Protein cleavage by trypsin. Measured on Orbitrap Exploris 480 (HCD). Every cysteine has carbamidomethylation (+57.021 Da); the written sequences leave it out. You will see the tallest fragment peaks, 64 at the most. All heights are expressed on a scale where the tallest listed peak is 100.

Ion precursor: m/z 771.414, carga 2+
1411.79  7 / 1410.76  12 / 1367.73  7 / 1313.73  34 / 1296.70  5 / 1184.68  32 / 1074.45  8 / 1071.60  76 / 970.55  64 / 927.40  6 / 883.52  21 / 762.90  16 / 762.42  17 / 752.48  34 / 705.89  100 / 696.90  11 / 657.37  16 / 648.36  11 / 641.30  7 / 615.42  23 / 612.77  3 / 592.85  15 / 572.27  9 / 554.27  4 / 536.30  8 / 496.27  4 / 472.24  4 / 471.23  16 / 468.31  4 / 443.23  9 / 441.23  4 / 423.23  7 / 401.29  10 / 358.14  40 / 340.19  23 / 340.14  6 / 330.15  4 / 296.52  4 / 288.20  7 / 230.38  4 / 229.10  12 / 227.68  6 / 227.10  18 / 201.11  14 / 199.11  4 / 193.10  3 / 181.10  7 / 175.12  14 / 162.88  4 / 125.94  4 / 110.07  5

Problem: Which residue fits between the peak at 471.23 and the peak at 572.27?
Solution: Gap of 101.04 observed, consistent with residue mass 101.05 for threonine (T).

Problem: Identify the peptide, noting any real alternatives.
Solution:
* MPELTSMHTLLLR (confidence 0.99)

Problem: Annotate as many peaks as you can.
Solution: y(12)^2 = 705.89; y(9) = 1071.60; y(8) = 970.55; b(3) = 358.14; y(11) = 1313.73; y(6) = 752.48; y(10) = 1184.68; internal-PEL = 340.19; y(5) = 615.42; y(7) = 883.52; internal-PE = 227.10; p-17^2 = 762.90; y(11)^2 = 657.37; b(4) = 471.23; y(10)^2 = 592.85; y(1) = 175.12; a(2) = 201.11; y(12) = 1410.76; b(2) = 229.10; y(11)-18^2 = 648.36; y(3) = 401.29; a(4) = 443.23; b(5) = 572.27; y(9)^2 = 536.30; b(6)-18 = 641.30; y(2) = 288.20; b(8) = 927.40; y(11)-17 = 1296.70; immonium H = 110.07; internal-PE-28 = 199.11; internal-PELT = 441.23; b(5)-18 = 554.27; a(3) = 330.15

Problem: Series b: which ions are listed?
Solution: b2, b3, b4, b5 and b8.

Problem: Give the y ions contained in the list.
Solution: y1, y2, y3, y5, y6, y7, y8, y9, y10, y11 and y12.

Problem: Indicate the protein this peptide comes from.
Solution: Myeloperoxidase (MPO, P05164), residues 409 to 421.